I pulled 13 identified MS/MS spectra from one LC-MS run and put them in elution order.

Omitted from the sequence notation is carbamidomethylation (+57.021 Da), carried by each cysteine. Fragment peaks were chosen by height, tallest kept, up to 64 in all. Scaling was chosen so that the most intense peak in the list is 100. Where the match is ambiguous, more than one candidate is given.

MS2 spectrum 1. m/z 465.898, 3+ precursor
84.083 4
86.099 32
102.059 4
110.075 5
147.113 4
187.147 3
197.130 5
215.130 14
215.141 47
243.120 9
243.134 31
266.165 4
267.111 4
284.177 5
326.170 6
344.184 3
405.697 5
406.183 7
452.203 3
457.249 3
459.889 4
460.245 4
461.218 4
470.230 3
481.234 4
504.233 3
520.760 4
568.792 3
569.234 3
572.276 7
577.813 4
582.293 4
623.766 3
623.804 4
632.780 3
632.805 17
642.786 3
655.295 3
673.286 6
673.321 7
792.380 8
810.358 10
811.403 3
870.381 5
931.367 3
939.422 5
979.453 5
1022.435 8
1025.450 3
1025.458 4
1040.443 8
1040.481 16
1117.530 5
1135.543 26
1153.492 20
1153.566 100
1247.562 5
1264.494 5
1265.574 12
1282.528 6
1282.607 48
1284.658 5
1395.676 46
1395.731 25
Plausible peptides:
- LELTEHTCQHK 99%
Backbone bonds with an ion: 9 of 10
Peak identities:
84.083: immonium K-NH3
86.099: immonium L/I
102.059: immonium E
110.075: immonium H
147.113: y1
215.141: a2
243.134: b2
266.165: y2-H2O
267.111: internal EH
284.177: y2
326.170: internal ELT-H2O
344.184: internal ELT
405.697: y6++
457.249: b4
459.889: parent-H2O+++
461.218: y7-H2O++
470.230: y7++
520.760: y8++
568.792: y9-NH3++
572.276: y4
632.780: y10-H2O++
655.295: y5-H2O
673.321: y5
792.380: y6-H2O
810.358: y6
939.422: y7
1022.435: y8-H2O
1040.443: y8
1135.543: y9-H2O
1153.566: y9
1265.574: y10-NH3
1282.607: y10
1395.676: parent

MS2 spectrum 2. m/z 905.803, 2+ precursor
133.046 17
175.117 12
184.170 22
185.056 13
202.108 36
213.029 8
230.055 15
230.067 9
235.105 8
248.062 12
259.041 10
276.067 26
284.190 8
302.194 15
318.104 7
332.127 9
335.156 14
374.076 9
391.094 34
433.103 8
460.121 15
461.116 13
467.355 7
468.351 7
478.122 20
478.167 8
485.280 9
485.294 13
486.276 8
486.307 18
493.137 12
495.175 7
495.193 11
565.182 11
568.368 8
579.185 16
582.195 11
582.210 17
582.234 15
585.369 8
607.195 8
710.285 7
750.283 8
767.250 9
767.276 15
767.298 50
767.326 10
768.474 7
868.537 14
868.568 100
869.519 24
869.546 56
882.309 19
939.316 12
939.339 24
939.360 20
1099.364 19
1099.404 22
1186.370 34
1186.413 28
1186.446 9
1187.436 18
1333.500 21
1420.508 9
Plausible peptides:
- CDDSFSCGDGQSCCR 99%
Backbone bonds with an ion: 13 of 14
Peak identities:
133.046: a1
175.117: y1
248.062: a2
276.067: b2
335.156: y2
391.094: b3
460.121: b4-H2O
478.122: b4
478.167: y3-NH3
495.175: y3
565.182: y4-NH3
582.210: y4
607.195: b5-H2O
710.285: y5
750.283: y6-NH3
767.298: y6
882.309: y7
939.339: y8
1099.364: y9
1186.413: y10
1187.436: y10 13C
1333.500: y11
1420.508: y12

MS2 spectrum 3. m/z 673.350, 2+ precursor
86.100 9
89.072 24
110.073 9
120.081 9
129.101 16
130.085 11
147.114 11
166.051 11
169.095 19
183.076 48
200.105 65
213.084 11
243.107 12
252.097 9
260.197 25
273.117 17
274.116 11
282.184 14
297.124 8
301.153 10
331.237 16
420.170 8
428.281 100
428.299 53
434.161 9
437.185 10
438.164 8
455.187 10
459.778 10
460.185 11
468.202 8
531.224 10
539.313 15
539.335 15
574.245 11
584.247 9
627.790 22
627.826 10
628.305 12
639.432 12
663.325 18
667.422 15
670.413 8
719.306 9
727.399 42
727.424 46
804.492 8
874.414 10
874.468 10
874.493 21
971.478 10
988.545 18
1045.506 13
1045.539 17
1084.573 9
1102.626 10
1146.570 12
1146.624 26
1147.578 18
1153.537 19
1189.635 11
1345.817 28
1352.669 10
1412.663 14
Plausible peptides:
- AQTGNFGNQPALK 99%
Backbone bonds with an ion: 10 of 12
Peak identities:
120.081: immonium F
129.101: y1-H2O
130.085: y1-NH3
147.114: y1
183.076: b2-NH3
200.105: b2
260.197: y2
273.117: internal TGN
282.184: internal PAL
301.153: b3
331.237: y3
428.281: y4
455.187: b5-NH3
539.313: y5-NH3
670.413: y6
727.399: y7
874.468: y8
971.478: y9-NH3
988.545: y9
1045.539: y10
1146.570: y11

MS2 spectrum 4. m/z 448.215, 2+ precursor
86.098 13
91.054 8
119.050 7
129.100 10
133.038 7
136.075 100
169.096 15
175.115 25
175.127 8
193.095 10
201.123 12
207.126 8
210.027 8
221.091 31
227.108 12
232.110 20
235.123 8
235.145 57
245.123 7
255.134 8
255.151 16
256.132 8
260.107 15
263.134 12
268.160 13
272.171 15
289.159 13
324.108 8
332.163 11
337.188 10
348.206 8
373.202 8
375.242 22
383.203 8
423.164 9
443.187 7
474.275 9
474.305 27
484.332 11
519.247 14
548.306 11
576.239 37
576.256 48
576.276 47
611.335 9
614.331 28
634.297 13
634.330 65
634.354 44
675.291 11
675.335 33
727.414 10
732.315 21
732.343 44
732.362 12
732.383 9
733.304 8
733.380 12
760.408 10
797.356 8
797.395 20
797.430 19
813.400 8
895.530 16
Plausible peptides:
- YGVGSCPR 90%
Backbone bonds with an ion: 6 of 7
Peak identities:
136.075: immonium Y
175.115: y1
193.095: a2
221.091: b2
255.151: y2-NH3
272.171: y2
519.247: y4
576.256: y5
675.335: y6
732.343: y7

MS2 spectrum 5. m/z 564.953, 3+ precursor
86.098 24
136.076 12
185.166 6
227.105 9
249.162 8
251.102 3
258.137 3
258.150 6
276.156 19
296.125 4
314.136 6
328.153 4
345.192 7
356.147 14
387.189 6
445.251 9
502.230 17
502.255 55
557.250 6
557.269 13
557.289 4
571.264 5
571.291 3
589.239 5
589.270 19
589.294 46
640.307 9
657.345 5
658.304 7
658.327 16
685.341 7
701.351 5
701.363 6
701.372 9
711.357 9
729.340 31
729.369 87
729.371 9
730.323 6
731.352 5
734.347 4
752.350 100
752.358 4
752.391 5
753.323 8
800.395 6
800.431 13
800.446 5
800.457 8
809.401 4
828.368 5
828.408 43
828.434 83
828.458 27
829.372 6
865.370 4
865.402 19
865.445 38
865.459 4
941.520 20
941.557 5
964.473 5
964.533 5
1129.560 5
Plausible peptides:
- TSRPDTAVIYSPEEK 99%
Backbone bonds with an ion: 9 of 14
Peak identities:
86.098: immonium L/I
136.076: immonium Y
227.105: internal PE
251.102: internal YS
258.150: y2-H2O
276.156: y2
296.125: internal PDT-H2O
314.136: internal PDT
328.153: b3-NH3
345.192: b3
356.147: internal PEE
387.189: y3-H2O
502.255: y4
557.269: b5
571.264: y5-H2O
589.294: y5
640.307: b6-H2O
658.327: b6
701.363: a7
711.357: b7-H2O
729.340: b7
734.347: y6-H2O
752.350: y6
800.431: a8
828.408: b8
865.445: y7
941.520: b9
964.473: y8

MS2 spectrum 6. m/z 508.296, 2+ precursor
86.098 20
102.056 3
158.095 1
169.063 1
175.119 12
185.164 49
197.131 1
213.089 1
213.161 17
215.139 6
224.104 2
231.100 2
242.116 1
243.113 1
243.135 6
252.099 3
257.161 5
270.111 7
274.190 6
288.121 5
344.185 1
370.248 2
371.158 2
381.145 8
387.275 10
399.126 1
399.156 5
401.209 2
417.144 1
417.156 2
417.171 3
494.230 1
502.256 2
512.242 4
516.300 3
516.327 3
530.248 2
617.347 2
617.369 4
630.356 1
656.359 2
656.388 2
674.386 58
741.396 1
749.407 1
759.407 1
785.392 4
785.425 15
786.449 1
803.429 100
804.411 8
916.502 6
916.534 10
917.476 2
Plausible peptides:
- VLEGTEIVR 99%
Backbone bonds with an ion: 8 of 8
Peak identities:
86.098: immonium L/I
102.056: immonium E
158.095: y1-NH3
175.119: y1
185.164: a2
213.089: internal TE-H2O
213.161: b2
215.139: internal LE-CO
231.100: internal TE
243.135: internal LE
257.161: y2-NH3
270.111: internal EGT-H2O
274.190: y2
288.121: internal EGT
344.185: internal TEI
370.248: y3-NH3
387.275: y3
401.209: internal LEGT
417.171: internal EGTE
516.327: y4
617.369: y5
656.388: y6-H2O
674.386: y6
785.425: y7-H2O
803.429: y7
916.502: y8

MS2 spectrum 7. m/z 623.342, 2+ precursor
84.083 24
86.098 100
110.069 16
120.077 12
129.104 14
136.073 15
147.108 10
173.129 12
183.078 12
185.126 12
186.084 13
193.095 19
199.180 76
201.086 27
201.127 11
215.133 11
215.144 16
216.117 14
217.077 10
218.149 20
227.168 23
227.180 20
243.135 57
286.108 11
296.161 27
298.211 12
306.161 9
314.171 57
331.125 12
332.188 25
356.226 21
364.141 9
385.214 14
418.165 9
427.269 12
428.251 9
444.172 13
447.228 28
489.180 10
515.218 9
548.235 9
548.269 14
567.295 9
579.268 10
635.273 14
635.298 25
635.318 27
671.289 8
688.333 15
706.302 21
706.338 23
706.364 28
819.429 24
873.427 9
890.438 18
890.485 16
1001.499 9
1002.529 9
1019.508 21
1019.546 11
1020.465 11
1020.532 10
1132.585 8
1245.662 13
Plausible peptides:
- ILEALASTDNAK 99%
Backbone bonds with an ion: 11 of 11
Peak identities:
84.083: immonium K-NH3
86.098: immonium L/I
129.104: y1-H2O
147.108: y1
183.078: internal EA-H2O
185.126: internal AL
186.084: internal NA
199.180: a2
201.086: internal EA
201.127: y2-NH3
215.144: internal LE-CO
218.149: y2
227.180: b2
243.135: internal LE
296.161: internal LEA-H2O
314.171: internal LEA
331.125: internal TDN
332.188: y3
356.226: b3
385.214: internal EALA
427.269: b4
447.228: y4
548.269: y5
635.298: y6
688.333: y7-H2O
706.338: y7
819.429: y8
873.427: y9-NH3
890.438: y9
1001.499: y10-H2O
1019.508: y10
1132.585: y11
1245.662: parent

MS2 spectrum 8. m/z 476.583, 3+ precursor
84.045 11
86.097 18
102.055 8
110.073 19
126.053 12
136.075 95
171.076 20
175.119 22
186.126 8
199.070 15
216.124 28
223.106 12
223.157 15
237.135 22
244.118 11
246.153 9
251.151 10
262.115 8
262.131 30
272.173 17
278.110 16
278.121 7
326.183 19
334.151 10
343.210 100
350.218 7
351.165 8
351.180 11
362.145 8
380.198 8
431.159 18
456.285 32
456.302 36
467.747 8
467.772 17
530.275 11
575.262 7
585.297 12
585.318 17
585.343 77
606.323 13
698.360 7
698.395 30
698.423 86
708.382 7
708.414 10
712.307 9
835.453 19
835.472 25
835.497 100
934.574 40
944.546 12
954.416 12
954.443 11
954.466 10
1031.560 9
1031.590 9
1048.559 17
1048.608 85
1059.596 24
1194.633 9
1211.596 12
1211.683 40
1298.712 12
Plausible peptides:
- ESYNVHIELPAR 99%
Backbone bonds with an ion: 11 of 11
Peak identities:
84.045: immonium E-H2O
86.097: immonium L/I
102.055: a1
110.073: immonium H
136.075: immonium Y
175.119: y1
199.070: b2-H2O
223.157: internal HI-CO
237.135: internal VH
246.153: y2
251.151: internal HI
278.110: internal YN
326.183: y3-NH3
343.210: y3
350.218: internal VHI
351.180: internal NVH
362.145: b3-H2O
380.198: internal HIE
456.285: y4
467.772: y8++
575.262: b5-H2O
585.343: y5
606.323: y10++
698.423: y6
712.307: b6-H2O
835.472: y7
934.574: y8
954.443: b8-H2O
1031.560: y9-NH3
1048.608: y9
1194.633: y10-NH3
1211.683: y10
1298.712: y11

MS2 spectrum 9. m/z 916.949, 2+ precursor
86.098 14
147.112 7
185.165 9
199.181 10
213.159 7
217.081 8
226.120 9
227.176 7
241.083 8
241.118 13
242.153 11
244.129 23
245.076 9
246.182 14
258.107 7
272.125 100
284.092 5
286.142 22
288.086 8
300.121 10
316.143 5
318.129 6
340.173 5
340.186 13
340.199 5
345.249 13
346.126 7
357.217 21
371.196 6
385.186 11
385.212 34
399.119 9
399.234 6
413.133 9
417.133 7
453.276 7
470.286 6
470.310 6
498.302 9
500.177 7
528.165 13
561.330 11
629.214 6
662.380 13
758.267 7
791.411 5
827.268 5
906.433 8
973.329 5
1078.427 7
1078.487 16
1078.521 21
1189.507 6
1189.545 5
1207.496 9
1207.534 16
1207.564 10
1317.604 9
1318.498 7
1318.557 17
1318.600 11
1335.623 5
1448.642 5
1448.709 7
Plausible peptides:
- GDVLLQEGDDETSEVVK 99%
Backbone bonds with an ion: 12 of 16
Peak identities:
86.098: immonium L/I
147.112: y1
185.165: internal VL-CO
199.181: internal LL-CO
213.159: internal VL
217.081: internal SE
227.176: internal LL
242.153: internal LQ
244.129: a3
245.076: internal DE
246.182: y2
258.107: internal QE
272.125: b3
288.086: internal GDD
300.121: internal ETS-H2O
318.129: internal ETS
345.249: y3
346.126: internal DET
357.217: a4
371.196: internal LQE
385.212: b4
498.302: b5
561.330: y5
662.380: y6
791.411: y7
906.433: y8
1078.487: y10
1189.507: y11-H2O
1207.534: y11
1317.604: y12-H2O
1318.557: y12-NH3
1318.600: y12-H2O 13C
1335.623: y12
1448.642: y13

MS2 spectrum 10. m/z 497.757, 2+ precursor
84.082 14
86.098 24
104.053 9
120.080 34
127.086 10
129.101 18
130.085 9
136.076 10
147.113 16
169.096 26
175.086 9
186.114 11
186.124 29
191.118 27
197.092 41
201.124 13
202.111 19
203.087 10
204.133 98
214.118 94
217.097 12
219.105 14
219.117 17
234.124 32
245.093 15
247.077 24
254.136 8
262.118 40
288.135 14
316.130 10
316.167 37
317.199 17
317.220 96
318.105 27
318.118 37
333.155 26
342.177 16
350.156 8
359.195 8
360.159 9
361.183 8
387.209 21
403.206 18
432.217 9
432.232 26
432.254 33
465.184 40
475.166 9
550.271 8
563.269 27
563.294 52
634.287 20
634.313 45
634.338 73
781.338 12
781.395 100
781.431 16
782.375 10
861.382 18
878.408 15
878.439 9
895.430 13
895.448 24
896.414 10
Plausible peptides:
- VNFAMDIGK 99%
Backbone bonds with an ion: 8 of 8
Peak identities:
84.082: immonium K-NH3
86.098: immonium L/I
104.053: immonium M
120.080: immonium F
129.101: y1-H2O
130.085: y1-NH3
147.113: y1
175.086: internal AM-CO
186.124: a2
191.118: internal FA-CO
197.092: b2-NH3
203.087: internal AM
204.133: y2
214.118: b2
219.117: internal FA
234.124: internal NF-CO
247.077: internal MD
262.118: internal NF
317.220: y3
333.155: internal NFA
350.156: internal FAM
360.159: internal MDI
361.183: b3
432.217: b4
432.254: y4
465.184: internal FAMD
563.269: b5
563.294: y5
634.313: y6
781.395: y7
878.408: y8-NH3
895.430: y8

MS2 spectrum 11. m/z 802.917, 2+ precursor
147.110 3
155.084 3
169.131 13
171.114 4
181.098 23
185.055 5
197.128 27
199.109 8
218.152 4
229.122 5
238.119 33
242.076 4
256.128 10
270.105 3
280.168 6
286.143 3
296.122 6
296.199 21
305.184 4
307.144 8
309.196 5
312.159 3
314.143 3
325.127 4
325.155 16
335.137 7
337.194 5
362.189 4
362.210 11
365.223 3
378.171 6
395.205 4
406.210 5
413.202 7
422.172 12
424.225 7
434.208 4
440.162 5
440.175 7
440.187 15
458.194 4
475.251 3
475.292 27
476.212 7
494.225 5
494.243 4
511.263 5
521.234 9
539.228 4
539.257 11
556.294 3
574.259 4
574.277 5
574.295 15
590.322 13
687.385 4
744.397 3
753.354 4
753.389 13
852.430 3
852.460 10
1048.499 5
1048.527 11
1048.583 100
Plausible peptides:
- DSGPTVPVVYDLGSAK 99%
Backbone bonds with an ion: 9 of 15
Peak identities:
185.055: b2-H2O
218.152: y2
238.119: internal GPT-H2O
242.076: b3-H2O
256.128: internal GPT
286.143: internal DLG
296.199: internal VPV
305.184: y3
362.210: y4
378.171: internal VYD
440.175: b5-H2O
458.194: b5
475.292: y5
539.257: b6-H2O
574.295: internal PVVYD
590.322: y6
687.385: internal PVVYDL
753.389: b8
852.460: b9
1048.583: y10

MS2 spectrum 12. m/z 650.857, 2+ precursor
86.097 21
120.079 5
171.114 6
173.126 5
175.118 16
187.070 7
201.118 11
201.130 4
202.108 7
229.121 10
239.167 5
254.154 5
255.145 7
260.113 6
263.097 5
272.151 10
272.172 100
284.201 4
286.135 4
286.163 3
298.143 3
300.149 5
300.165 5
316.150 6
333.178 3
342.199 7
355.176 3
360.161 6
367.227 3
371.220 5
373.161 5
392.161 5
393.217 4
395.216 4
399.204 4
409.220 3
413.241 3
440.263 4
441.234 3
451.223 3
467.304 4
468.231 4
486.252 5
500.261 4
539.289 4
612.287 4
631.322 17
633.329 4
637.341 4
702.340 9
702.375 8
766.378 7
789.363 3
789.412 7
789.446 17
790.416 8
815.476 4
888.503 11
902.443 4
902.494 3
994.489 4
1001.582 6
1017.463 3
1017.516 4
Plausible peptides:
- LGLDSLAPFDPR 90%
Backbone bonds with an ion: 8 of 11
Peak identities:
86.097: immonium L/I
120.079: immonium F
171.114: b2
175.118: y1
229.121: internal LD
255.145: y2-NH3
272.172: y2
284.201: b3
298.143: internal LDS-H2O
316.150: internal LDS
360.161: internal PFD
399.204: y7-H2O++
468.231: b5-H2O
486.252: b5
500.261: y9-H2O++
631.322: y5
702.340: y6
902.494: y8
1017.516: y9

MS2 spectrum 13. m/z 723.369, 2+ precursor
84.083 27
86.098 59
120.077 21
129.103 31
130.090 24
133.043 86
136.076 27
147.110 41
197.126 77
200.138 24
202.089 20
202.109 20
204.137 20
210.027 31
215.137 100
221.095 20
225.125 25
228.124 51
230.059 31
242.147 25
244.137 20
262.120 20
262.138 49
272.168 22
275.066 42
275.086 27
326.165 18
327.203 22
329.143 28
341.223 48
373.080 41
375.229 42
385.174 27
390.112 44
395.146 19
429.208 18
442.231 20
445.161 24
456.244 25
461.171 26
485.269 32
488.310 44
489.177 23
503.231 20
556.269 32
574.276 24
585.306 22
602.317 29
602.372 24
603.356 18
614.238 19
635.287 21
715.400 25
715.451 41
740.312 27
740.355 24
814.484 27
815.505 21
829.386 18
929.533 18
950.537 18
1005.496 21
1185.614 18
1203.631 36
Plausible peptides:
- EICNDVLNLLDK 99%
Backbone bonds with an ion: 9 of 11
Peak identities:
84.083: immonium K-NH3
86.098: immonium L/I
129.103: y1-H2O
130.090: y1-NH3
133.043: immonium C(cam)
147.110: y1
215.137: a2
225.125: b2-H2O
244.137: y2-H2O
262.138: y2
327.203: internal VLN
329.143: internal NDV
341.223: internal LNL
375.229: y3
390.112: internal CND
442.231: internal NDVL
456.244: internal NLLD
488.310: y4
489.177: internal CNDV
585.306: y5-NH3
602.317: y10++
602.372: y5
614.238: b5-H2O
715.451: y6
814.484: y7
929.533: y8
1185.614: y10-H2O
1203.631: y10

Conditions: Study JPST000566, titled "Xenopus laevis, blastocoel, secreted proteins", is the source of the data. Organism: Xenopus laevis. Proteome analysis of blastocoel fluid from Xenopus laevis embryos to identify secreted proteins, using sensitive nanoLC-MS/MS with miniaturized spray columns. Cleavage enzyme: trypsin.